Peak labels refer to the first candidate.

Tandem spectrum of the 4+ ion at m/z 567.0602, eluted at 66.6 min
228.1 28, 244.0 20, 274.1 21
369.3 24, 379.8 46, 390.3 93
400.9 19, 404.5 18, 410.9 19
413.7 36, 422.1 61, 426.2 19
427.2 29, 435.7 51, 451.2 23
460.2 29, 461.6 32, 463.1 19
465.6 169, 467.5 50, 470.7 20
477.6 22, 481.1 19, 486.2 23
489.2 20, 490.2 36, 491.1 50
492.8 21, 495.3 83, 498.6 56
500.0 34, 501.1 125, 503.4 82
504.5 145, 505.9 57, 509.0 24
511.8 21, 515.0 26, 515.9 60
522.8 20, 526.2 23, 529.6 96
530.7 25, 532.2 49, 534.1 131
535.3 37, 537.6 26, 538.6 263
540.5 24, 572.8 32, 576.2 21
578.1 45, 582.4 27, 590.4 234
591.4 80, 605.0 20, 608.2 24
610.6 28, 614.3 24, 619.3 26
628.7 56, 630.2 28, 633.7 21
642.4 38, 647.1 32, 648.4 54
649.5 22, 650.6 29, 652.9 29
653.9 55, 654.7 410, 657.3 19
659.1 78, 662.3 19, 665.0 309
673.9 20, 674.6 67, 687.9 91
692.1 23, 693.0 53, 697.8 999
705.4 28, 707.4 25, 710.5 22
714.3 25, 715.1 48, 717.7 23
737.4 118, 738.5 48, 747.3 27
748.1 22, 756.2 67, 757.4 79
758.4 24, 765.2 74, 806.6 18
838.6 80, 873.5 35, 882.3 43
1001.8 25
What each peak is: 390.3: y4, 503.4: y5 +I, 590.4: y6 +S, 737.4: y7 +F, 501.1: y9^2+ +YT, 642.4: y12^2+ +KGP, 665.0: y18^3+, 274.1: b3 +DGT, 591.4: y6 isotope, 738.5: y7 isotope
Proposed sequence: DGTPRKVEVKGPYTFSIGSVK (high)
Modifications: none | Formula: C102H165N27O31 | Bond coverage: 7 of 20 | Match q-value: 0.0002 | Species: Schizosaccharomyces pombe | Observed mass: 2264.212 Da

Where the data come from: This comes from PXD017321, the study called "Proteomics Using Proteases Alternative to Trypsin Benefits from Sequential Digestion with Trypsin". The sample is from Schizosaccharomyces pombe OY26. Recorded for this sample: strain: oy26; material: whole cell lysate; extract: in-gel digest with AspN. Protease for the digest: Asp-N. Instrument: LTQ Orbitrap Elite (fragmentation by CID). Fragment tolerance: 0.5 m/z.